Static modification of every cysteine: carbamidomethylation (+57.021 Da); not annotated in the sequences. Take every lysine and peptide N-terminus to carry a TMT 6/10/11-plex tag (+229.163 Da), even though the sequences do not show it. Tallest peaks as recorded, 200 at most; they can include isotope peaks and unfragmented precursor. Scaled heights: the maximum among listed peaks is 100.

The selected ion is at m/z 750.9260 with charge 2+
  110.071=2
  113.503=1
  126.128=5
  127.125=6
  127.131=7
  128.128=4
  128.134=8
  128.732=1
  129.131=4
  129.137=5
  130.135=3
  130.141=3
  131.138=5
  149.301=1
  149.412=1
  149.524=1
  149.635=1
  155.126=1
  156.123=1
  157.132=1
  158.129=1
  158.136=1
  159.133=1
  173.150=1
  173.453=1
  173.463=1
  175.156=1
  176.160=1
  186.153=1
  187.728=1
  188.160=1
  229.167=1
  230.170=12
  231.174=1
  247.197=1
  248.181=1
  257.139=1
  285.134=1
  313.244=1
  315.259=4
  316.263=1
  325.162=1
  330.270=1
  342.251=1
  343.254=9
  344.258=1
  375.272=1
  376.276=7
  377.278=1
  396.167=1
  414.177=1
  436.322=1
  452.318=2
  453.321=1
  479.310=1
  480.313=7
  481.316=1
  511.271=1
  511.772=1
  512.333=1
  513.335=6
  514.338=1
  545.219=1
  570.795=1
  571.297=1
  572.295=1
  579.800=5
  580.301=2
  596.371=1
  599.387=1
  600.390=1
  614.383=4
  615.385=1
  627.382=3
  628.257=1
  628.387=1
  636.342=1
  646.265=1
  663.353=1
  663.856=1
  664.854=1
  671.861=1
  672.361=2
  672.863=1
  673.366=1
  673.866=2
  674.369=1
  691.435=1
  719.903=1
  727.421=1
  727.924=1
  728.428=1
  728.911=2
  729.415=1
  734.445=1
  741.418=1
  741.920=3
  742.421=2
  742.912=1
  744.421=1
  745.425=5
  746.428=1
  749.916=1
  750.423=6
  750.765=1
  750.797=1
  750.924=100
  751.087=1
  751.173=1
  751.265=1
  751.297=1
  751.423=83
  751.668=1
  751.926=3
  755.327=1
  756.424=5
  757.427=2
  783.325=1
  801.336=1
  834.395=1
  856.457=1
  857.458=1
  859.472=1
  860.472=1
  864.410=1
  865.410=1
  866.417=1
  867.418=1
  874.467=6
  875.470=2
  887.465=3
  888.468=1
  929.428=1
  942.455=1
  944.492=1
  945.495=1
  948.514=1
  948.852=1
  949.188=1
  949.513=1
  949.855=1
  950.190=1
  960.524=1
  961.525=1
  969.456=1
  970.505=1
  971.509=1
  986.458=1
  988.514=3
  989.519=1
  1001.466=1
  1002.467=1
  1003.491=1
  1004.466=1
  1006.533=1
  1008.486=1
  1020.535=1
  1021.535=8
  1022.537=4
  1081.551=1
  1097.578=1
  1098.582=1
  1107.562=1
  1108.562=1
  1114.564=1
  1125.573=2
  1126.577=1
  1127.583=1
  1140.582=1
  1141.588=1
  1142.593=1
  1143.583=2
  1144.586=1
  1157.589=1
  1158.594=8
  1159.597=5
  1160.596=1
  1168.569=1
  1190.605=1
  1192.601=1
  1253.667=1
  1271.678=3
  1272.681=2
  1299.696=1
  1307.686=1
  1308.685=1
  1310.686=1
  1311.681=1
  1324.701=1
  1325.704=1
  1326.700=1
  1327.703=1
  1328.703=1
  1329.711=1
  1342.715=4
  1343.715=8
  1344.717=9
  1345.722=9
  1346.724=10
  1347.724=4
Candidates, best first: {"LHFEMTHK": "99%"}
Theoretical neutral mass: 1499.8324 Da; Explained intensity: 61%; Cleavages seen: 7 of 7; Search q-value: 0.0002; Organism: Homo sapiens; Neutral mass: 1499.837 Da
Peak assignments: 376.28 y1, 513.34 y2, 614.38 y3, 745.43 y4, 874.47 y5, 1021.54 y6, 511.27 y6²⁺, 1158.59 y7, 579.80 y7²⁺, 343.25 b1, 480.31 b2, 627.38 b3, 756.42 b4, 887.47 b5, 988.51 b6, 1125.57 b7, 596.37 y3-H2O, 856.46 y5-H2O, 1140.58 y7-H2O, 570.80 y7-H2O²⁺, 970.51 b6-H2O, 1107.56 b7-H2O, 315.26 a1, 452.32 a2, 599.39 a3, 728.43 a4, 859.47 a5, 960.52 a6, 1097.58 a7, 741.92 prec-H2O²⁺, 750.92 prec²⁺, 257.14 HF-CO internal, 285.13 HF internal, 396.17 HFE-H2O internal, 414.18 HFE internal, 545.22 HFEM internal, 110.07 imm. H, 230.17 tag ion, 126.13 tag reporter, 127.13 tag reporter, 127.13 tag reporter, 128.13 tag reporter, 128.13 tag reporter, 129.13 tag reporter, 129.14 tag reporter, 130.14 tag reporter, 130.14 tag reporter, 131.14 tag reporter, 231.17 tag ion M+1, 316.26 a1 M+1, 344.26 b1 M+1, 377.28 y1 M+1, 453.32 a2 M+1, 481.32 b2 M+1, 511.77 y6²⁺ M+1, 514.34 y2 M+1, 571.30 y7-H2O²⁺ M+1, 580.30 y7²⁺ M+1, 600.39 a3 M+1, 615.39 y3 M+1, 628.39 b3 M+1, 742.42 prec-H2O²⁺ M+1, 746.43 y4 M+1, 757.43 b4 M+1, 857.46 y5-H2O M+1, 860.47 a5 M+1, 875.47 y5 M+1, 888.47 b5 M+1, 961.53 a6 M+1, 971.51 b6-H2O M+1, 989.52 b6 M+1, 1022.54 y6 M+1, 1098.58 a7 M+1, 1108.56 b7-H2O M+1, 1126.58 b7 M+1, 1127.58 b7 M+2, 1141.59 y7-H2O M+1, 1159.60 y7 M+1, 1160.60 y7 M+2

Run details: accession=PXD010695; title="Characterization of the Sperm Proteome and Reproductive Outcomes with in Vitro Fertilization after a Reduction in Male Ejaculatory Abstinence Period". Origin (species): Homo sapiens. Recorded for this sample: material: sperm from semen; clinical group: normal. The enzyme used for digestion was trypsin. Fragmentation: HCD; instrument: Orbitrap Fusion.